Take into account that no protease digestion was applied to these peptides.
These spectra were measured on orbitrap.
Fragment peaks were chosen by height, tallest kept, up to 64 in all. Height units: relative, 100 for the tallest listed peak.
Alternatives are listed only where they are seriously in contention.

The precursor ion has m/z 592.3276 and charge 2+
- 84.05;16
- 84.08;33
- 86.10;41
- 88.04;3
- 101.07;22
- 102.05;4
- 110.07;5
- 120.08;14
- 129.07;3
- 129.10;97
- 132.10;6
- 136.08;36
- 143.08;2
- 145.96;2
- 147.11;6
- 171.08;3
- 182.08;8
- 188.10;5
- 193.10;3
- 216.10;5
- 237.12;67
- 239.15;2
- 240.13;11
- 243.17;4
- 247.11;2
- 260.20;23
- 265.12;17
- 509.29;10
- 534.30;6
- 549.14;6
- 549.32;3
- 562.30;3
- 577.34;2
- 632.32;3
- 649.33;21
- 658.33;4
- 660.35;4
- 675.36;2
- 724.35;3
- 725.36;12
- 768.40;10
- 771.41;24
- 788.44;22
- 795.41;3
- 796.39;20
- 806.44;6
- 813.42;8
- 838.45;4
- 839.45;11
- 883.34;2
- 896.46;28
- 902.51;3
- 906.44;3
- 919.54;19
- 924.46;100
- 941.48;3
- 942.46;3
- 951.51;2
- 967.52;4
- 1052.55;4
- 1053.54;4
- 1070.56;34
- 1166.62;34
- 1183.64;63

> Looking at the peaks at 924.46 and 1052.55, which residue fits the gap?
Gap of 128.09 observed, consistent with residue mass 128.09 for lysine (K).

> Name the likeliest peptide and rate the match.
TYIRDFQKI
Reliability: 99%

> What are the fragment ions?
- y1 +I, 132.10
- y2 +K, 260.20
- y6, 806.44
- y7 +I, 919.54
- b2 +TY, 265.12
- b4 +IR, 534.30
- b5 +D, 649.33
- b6 +F, 796.39
- b7 +Q, 924.46
- b8 +K, 1052.55
- y2-NH3, 243.17
- y6-H2O, 788.44
- y7-NH3, 902.51
- b2-H2O, 247.11
- b7-H2O, 906.44
- a2, 237.12
- a6, 768.40
- a7, 896.46
- prec, 1183.64
- immonium Q-NH3, 84.05
- immonium K-NH3, 84.08
- immonium L/I, 86.10
- immonium D, 88.04
- immonium Q, 101.07
- immonium F, 120.08
- immonium Y, 136.08

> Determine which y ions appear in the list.
y1, y2, y6 and y7.